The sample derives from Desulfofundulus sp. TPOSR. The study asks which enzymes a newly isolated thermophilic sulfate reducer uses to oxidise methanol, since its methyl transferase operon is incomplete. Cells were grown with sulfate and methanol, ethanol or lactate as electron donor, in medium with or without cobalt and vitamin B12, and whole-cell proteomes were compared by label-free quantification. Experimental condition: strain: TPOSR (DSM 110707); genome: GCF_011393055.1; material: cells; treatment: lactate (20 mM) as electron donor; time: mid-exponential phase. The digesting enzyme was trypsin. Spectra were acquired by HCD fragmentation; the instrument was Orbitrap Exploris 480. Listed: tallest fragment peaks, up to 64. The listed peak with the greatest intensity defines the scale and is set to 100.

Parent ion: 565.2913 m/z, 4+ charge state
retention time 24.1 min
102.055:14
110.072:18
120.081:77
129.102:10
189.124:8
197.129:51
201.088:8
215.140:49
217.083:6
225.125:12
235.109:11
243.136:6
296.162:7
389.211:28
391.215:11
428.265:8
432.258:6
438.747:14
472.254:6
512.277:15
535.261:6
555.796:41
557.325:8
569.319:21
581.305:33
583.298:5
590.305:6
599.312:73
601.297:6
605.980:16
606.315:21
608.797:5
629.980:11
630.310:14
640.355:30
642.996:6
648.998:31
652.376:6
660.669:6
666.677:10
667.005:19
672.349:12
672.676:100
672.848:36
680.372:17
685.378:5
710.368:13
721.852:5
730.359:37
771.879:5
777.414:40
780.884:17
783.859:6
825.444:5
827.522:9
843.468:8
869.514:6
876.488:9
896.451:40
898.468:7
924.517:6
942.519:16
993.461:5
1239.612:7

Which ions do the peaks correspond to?
102.055 = a1+ | 110.072 = imm H | 120.081 = imm F | 129.102 = y1-H2O+ | 201.088 = int(AE) | 215.140 = a2+ | 217.083 = int(TD) | 225.125 = b2-H2O+ | 235.109 = int(FS) | 243.136 = b2+ | 296.162 = b3-H2O+ | 389.211 = y6++ | 391.215 = b7-H2O++ | 432.258 = y3+ | 438.747 = y7++ | 472.254 = int(RVTD) | 512.277 = y8++ | 555.796 = y9++ | 569.319 = y4+ | 581.305 = b5-H2O+ | 590.305 = y10-H2O++ | 599.312 = b5+ | 605.980 = y15+++ | 606.315 = y15+++ 13C | 640.355 = y5+ | 648.998 = y16+++ | 672.676 = y17+++ | 672.848 = y11++ | 680.372 = b6-H2O+ | 710.368 = y18+++ | 721.852 = y12-NH3++ | 730.359 = y12++ | 771.879 = y13-H2O++ | 777.414 = y6+ | 780.884 = y13++ | 876.488 = y7+ | 896.451 = b8-H2O+

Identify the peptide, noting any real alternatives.
ELAERVTDFSSFVHAHREK (prob. 99%)

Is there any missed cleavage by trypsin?
After R5 and R17; 2 in total.